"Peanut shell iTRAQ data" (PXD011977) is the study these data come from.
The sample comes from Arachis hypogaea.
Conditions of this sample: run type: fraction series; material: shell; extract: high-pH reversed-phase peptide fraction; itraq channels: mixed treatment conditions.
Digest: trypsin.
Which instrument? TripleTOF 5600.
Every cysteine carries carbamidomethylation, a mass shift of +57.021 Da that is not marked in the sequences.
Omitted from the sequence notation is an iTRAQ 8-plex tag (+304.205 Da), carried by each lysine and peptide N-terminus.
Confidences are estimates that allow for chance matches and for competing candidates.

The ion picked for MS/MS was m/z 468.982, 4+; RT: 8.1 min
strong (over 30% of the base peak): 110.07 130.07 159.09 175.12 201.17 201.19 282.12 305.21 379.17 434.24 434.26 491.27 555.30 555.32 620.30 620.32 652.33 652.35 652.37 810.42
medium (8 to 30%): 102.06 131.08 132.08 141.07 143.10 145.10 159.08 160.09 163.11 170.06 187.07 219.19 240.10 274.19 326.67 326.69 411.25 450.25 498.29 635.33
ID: EGEQEWGTPGSHVR [firm]
PTMs: only the fixed ones | Molecular formula: C73[13C]7H121N24[15N]O27 | Calculated monoisotopic mass: 1871.9069 Da | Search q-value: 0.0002 | Order taken from the database: Q4-W6, G7-T8, V13-R14
Fragment assignments: imm. E 102.06, imm. H 110.07, internal GT-CO 131.08, internal GT-H2O 141.07, internal GT 159.08, imm. W 159.09, internal GE 187.07, y(2) 274.19, y(6)²⁺ 326.69, internal PGSH 379.17, y(3) 411.25, b(1) 434.26, b(2) 491.27, y(4) 498.29, y(5) 555.30, b(3) 620.32, y(6)-NH3 635.33, y(6) 652.35, y(8) 810.42